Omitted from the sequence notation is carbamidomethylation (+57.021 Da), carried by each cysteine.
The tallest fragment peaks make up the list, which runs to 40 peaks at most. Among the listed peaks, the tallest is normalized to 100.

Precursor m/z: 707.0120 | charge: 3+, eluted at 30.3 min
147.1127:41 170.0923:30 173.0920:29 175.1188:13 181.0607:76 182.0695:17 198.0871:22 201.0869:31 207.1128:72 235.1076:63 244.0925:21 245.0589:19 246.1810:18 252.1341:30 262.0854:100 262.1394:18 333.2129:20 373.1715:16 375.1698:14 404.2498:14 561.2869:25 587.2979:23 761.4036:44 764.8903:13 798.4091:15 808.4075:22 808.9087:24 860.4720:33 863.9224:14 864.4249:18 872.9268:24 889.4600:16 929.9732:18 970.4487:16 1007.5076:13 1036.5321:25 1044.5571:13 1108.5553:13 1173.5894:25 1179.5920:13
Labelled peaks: 147.1127 = y1, 198.0871 = b2-CH4SO, 245.0589 = b2-NH3, 246.1810 = y2, 262.0854 = b2, 333.2129 = y3, 375.1698 = b3, 404.2498 = y4, 587.2979 = y10++, 764.8903 = y15++, 808.4075 = y16++, 808.9087 = y16++ isotope, 863.9224 = y17-H2O++, 864.4249 = y17-H2O++ isotope, 872.9268 = y17++, 889.4600 = y8, 1036.5321 = y9, 1173.5894 = y10
Candidate: NM(+15.99)IESGAAGVHFEDQLASVK
Match confidence: firm
Modified residues: oxidation on M2
Formula: C90H143N25O32S
Share of listed intensity explained: 42%
Bonds covered: 11 of 19
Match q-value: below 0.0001
Protein: Isocitrate lyase (aceA, B6EK68)
Position in protein: 178-197
Protein's organism: Aliivibrio salmonicida
Order not shown by the fragments: N1-M2, G6-V10, E13-L16
Further peaks fit a co-eluting peptide: AYATM(+15.99)VSLGIEDK (2+, m/z 707.35): 235.1076 = b2, 262.1394 = y2, 561.2869 = y5, 761.4036 = y7, 860.4720 = y8, 1007.5076 = y9, 1108.5553 = y10, 1179.5920 = y11

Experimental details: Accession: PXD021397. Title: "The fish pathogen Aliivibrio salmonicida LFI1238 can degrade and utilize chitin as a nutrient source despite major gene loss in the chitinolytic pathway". The sample was taken from Aliivibrio salmonicida LFI1238. Recorded for this sample: strain: LFI1238; medium: minimal medium with 1% beta-chitin as sole carbon source; time: mid-exponential phase. For digestion, trypsin was used. Setup: Q Exactive, HCD.